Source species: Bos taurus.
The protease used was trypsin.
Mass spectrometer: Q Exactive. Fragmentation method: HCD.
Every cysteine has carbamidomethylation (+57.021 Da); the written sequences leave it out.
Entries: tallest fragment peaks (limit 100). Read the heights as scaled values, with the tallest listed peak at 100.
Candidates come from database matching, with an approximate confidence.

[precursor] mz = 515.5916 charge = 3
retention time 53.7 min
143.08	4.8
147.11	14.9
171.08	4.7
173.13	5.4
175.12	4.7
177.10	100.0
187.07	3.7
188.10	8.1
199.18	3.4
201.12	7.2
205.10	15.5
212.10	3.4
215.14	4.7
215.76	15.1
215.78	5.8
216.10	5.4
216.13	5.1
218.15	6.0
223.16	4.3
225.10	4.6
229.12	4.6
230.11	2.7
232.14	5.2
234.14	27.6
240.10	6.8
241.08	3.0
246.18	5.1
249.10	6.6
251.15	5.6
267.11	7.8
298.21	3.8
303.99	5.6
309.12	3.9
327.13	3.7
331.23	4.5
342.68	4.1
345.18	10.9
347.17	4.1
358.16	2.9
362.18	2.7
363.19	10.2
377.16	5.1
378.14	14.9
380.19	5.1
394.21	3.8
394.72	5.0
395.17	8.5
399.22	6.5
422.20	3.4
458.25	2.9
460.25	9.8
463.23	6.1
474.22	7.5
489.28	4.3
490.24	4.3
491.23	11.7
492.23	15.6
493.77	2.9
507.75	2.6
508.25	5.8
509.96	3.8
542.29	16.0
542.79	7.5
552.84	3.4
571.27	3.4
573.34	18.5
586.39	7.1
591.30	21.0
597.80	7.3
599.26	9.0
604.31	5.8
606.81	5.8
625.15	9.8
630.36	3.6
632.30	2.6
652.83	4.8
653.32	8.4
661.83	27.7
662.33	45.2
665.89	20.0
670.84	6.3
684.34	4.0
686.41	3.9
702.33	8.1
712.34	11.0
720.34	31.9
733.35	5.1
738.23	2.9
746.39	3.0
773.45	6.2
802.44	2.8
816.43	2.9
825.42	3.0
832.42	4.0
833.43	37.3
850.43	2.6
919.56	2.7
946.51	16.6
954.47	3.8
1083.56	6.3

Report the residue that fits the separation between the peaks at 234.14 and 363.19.
Difference 129.05, in line with glutamate (E) (residue mass 129.04).

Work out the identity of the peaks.
y1+: 147.11
y2+: 234.14
y3+: 363.19
y4+: 492.23
y5+: 591.30
y6+: 720.34
y7+: 833.43
y8+: 946.51
y10++: 606.81
y11++: 670.84
b2+: 205.10
b5+: 599.26
b6+: 712.34
b7+: 825.42
b8+: 954.47
y2-H2O+: 216.13
y3-H2O+: 345.18
y4-H2O+: 474.22
y6-H2O+: 702.33
y10-H2O++: 597.80
y11-H2O++: 661.83
y11-NH3++: 662.33
a2+: 177.10
a5+: 571.27
a6+: 684.34
internal-EV-CO: 201.12
internal-HI-CO: 223.16
internal-EV: 229.12
internal-EH-H2O: 249.10
internal-HI: 251.15
internal-EH: 267.11
internal-EVE: 358.16
internal-EHI-H2O: 362.18
internal-QEH-H2O: 377.16
internal-EHI: 380.19
internal-QEH: 395.17
internal-QEHI: 508.25

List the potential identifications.
GFQEHIIEVEESK - almost certain
Likely co-fragmented peptide: EGASILLDGR (2+, m/z 515.78): y1+ 175.12, b2+ 187.07, y2+ 232.14, y3+ 347.17, y4+ 460.25, y5+ 573.34, y7+ 773.45